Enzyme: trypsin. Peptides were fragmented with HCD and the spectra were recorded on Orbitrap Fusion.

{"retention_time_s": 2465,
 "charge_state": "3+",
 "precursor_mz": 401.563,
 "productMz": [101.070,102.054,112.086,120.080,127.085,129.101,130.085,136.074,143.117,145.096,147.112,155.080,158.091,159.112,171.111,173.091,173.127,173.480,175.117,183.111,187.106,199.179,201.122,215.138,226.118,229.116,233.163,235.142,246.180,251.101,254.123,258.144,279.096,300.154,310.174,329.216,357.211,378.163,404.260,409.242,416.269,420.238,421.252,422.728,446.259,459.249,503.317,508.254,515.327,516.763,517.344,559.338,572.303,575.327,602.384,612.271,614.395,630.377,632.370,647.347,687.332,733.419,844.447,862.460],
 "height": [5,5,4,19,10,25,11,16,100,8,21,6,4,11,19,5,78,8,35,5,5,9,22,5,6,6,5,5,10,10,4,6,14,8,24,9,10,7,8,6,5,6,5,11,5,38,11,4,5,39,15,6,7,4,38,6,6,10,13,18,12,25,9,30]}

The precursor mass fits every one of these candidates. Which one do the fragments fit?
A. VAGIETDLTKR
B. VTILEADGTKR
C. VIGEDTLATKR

A fits best. Per candidate, the matched b and y ions number 7 for A, 4 for B and 2 for C.

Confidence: 0.99
Fragment assignments: 102.05 -> imm(E) | 112.09 -> imm(R-NH3) | 143.12 -> a2 | 158.09 -> y1-NH3 | 171.11 -> b2 | 175.12 -> y1 | 300.15 -> internal GIE | 404.26 -> y3 | 422.73 -> y7-H2O++ | 517.34 -> y4 | 632.37 -> y5 | 733.42 -> y6 | 844.45 -> y7-H2O | 862.46 -> y7